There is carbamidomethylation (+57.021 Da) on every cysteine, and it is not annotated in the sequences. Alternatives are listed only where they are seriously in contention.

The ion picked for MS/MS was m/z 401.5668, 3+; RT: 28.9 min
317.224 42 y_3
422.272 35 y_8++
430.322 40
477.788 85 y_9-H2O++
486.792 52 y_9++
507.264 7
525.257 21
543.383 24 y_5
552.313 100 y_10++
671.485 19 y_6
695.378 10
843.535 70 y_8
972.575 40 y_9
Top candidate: VMEGDKIIGLK [near certain]
PTMs: none; Calculated mass: 1201.6740 Da; Observed mass: 1201.679 Da; Stretches of unproven order: G4-D5, G9-K11

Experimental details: Organism: Arabidopsis thaliana. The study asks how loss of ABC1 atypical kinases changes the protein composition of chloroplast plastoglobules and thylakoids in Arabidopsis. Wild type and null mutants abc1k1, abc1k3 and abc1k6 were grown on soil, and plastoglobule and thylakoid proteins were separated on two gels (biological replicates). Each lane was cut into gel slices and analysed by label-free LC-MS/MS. Experimental condition: strain: Col-0; time: 2.5 weeks growth; medium: soil, 16 hour photoperiod. enzyme=trypsin. For these measurements the instrument was Q Exactive.